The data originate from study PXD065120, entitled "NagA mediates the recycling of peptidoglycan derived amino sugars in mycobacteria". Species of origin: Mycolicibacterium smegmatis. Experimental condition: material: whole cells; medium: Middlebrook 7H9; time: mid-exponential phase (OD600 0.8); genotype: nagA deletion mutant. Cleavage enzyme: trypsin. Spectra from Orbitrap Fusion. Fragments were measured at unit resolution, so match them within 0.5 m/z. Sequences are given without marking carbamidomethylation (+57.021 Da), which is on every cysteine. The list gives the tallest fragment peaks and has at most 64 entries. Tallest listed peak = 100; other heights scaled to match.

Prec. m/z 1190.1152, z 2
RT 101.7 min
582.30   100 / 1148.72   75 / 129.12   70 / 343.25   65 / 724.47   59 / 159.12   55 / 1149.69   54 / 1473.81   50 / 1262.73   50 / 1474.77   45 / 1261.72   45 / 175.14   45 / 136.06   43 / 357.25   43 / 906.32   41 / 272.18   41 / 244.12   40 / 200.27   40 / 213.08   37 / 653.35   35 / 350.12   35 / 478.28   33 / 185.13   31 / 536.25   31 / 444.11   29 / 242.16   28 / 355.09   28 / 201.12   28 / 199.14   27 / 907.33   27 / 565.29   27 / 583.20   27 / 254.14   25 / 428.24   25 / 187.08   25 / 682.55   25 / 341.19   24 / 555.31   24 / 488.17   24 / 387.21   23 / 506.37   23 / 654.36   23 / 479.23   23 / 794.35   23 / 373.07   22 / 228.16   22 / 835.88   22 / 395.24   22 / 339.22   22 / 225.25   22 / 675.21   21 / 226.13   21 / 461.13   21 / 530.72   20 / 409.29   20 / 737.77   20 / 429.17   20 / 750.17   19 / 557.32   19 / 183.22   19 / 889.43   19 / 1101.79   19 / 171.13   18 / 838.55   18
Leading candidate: IKDAYDAEPDLPTLLAAPYFR [0.99]
PTMs: none; Calculated mass: 2378.2158 Da; Mass error: +0.0 ppm; Matched intensity: 41%; Bonds covered: 10 of 20; Protein match: 6-phosphogluconate dehydrogenase, decarboxylating (gnd, A0QYE7); Position in protein: 385-405; Taxon: Mycolicibacterium smegmatis; Observed mass: 2378.216 Da; Residues whose order the peaks leave open: I1-K2, Y5-E8, P9-D10, P12-L15, P18-F20
Explained peaks: 175.14 is y1 +R, 582.30 is y4 +PYF, 653.35 is y5 +A, 724.47 is y6 +A, 1148.72 is y10, 1261.72 is y11 +L, 1473.81 is y13 +PD, 737.77 is y13^2+, 242.16 is b2 +IK, 357.25 is b3 +D, 428.24 is b4 +A, 906.32 is b8, 565.29 is y4-NH3, 225.25 is b2-NH3, 339.22 is b3-H2O, 889.43 is b8-NH3, 136.06 is imm Y, 583.20 is y4 isotope, 907.33 is b8 isotope, 1149.69 is y10 isotope, 1474.77 is y13 isotope